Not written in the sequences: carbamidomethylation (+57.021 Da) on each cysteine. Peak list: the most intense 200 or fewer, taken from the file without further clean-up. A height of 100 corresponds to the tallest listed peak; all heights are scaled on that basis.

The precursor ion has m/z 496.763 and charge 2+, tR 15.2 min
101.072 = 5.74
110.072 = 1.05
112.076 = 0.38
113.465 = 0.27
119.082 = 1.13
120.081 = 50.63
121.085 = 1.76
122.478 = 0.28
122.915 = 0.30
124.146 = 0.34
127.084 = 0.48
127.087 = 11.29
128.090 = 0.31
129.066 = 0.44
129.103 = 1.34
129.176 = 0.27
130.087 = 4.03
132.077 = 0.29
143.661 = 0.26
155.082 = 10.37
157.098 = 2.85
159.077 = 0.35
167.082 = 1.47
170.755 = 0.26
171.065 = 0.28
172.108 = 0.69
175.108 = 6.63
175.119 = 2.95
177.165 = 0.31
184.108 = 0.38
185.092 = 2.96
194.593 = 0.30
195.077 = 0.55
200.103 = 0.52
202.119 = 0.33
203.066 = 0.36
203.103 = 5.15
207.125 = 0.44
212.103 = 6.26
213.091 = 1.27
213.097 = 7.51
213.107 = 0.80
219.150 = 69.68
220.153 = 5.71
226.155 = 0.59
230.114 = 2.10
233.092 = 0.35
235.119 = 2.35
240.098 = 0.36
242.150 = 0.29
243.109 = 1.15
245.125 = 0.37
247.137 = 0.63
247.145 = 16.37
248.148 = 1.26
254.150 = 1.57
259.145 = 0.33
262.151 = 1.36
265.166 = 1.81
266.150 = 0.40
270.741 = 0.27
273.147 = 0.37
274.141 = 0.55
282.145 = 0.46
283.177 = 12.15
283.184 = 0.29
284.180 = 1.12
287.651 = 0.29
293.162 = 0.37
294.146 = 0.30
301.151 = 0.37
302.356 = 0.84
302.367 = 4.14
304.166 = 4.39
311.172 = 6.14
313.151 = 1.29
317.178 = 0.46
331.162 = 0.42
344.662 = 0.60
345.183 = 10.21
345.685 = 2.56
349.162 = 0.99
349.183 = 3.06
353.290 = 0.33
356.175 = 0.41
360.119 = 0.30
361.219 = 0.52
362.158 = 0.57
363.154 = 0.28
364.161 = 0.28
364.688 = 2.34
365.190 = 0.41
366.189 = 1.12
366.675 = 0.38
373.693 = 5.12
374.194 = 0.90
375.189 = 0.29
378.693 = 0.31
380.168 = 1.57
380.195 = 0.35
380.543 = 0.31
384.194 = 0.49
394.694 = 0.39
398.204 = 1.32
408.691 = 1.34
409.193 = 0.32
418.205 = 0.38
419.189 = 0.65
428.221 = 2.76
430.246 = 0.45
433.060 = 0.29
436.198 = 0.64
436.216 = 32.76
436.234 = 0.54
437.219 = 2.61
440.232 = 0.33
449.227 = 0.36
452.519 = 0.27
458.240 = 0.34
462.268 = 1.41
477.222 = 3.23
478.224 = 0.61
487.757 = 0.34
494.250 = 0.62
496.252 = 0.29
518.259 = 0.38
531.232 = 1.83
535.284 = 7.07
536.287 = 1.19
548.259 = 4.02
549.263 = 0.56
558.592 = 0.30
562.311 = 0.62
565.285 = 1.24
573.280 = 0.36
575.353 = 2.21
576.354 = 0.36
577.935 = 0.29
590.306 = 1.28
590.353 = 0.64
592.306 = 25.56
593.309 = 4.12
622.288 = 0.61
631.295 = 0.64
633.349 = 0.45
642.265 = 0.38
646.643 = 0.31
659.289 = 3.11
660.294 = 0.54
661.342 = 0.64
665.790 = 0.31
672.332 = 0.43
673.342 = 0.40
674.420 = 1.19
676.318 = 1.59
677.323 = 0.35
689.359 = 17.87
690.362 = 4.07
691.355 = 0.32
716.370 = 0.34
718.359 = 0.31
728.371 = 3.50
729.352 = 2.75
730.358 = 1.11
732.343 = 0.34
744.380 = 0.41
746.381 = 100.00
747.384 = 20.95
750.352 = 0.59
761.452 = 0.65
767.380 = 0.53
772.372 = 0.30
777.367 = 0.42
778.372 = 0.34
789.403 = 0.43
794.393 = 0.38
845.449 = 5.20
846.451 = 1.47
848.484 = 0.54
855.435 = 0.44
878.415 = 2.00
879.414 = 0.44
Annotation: 175.119 [y1], 262.151 [y2], 349.183 [y3], 436.216 [y4], 535.284 [y5], 592.306 [y6], 689.359 [y7], 345.183 [y7 2+], 746.381 [y8], 373.693 [y8 2+], 845.449 [y9], 247.145 [b2], 304.166 [b3], 458.240 [b5], 245.125 [y2-NH3], 418.205 [y4-H2O], 419.189 [y4-NH3], 518.259 [y5-NH3], 287.651 [y6-H2O 2+], 672.332 [y7-NH3], 728.371 [y8-H2O], 729.352 [y8-NH3], 364.688 [y8-H2O 2+], 440.232 [b5-H2O], 219.150 [a2], 430.246 [a5], 487.757 [precursor-H2O 2+], 127.087 [int(GP-CO)], 129.103 [int(VG-CO)], 155.082 [int(GP)], 157.098 [int(VG)], 212.103 [int(GPG)], 254.150 [int(VGP)], 274.141 [int(VSS)], 311.172 [int(VGPG)], 331.162 [int(GVSS)], 120.081 [Imm-F], 121.085 [Imm-F M+1], 128.090 [int(GP-CO) M+1], 213.107 [int(GPG) M+1], 220.153 [a2 M+1], 248.148 [b2 M+1], 345.685 [y7 2+ M+1], 365.190 [y8-H2O 2+ M+1], 374.194 [y8 2+ M+1], 437.219 [y4 M+1], 536.287 [y5 M+1], 593.309 [y6 M+1], 690.362 [y7 M+1], 730.358 [y8-NH3 M+1], 747.384 [y8 M+1], 846.451 [y9 M+1]
Leading candidate: FVGPGVSSSR
P(correct): 0.99
Mods: none
Calculated mass: 991.5087 Da
Share of listed intensity explained: 77%
Cleavage: one end was not made by the enzyme

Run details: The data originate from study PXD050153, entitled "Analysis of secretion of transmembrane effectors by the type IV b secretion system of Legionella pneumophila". The specimen is from Legionella pneumophila. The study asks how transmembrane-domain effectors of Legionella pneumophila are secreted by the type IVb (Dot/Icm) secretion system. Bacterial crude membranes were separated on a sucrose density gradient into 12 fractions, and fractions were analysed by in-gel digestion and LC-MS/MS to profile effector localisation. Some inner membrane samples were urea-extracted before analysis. The peptides come from proteins digested with trypsin. Peptides were fragmented with HCD and the spectra were recorded on Q Exactive.